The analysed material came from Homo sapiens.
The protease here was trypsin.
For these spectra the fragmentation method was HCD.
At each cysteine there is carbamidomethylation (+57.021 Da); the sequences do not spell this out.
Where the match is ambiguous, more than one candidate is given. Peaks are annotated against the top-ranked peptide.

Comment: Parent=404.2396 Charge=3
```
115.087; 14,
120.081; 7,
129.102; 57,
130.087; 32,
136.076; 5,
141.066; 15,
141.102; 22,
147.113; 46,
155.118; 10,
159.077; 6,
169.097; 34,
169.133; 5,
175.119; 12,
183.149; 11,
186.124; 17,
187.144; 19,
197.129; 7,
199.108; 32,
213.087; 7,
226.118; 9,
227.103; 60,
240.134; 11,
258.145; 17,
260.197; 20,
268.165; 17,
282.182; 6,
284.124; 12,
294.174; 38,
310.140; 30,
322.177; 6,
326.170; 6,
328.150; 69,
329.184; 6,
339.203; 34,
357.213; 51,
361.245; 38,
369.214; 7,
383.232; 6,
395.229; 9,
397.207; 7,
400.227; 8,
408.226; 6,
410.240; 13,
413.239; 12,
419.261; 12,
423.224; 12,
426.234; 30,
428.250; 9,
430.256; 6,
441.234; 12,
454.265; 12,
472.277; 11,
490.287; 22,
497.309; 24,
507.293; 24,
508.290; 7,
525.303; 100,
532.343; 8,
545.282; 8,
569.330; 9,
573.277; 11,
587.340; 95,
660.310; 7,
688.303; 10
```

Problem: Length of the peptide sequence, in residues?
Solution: Residue count: 11.

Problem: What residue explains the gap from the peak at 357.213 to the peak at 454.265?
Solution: A gap of 97.052 fits proline (P), residue mass 97.053.

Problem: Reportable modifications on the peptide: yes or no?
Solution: None to report.

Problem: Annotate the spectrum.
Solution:
525.30: b5
587.34: y5
328.15: int PET
227.10: int PE
129.10: y1-H2O
357.21: b3
147.11: y1
294.17: y5^2
361.25: y3
339.20: b3-H2O
169.10: int PA
130.09: y1-NH3
199.11: int PE-CO
310.14: int PET-H2O
507.29: b5-H2O
497.31: a5
141.10: int PA-CO
490.29: y4
260.20: y2
258.15: b2
268.17: int VPA
441.23: int PETL
454.27: b4
472.28: y4-H2O
240.13: b2-H2O
569.33: y5-H2O
197.13: int VP
397.21: int EVPA
326.17: int EVP
169.13: int VP-CO

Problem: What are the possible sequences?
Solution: KEVPAVPETLK
How sure: very strong, 99%

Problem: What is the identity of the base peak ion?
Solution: The peak at m/z 525.303 belongs to b5, i.e. the first 5 residues (KEVPA), charge 1+.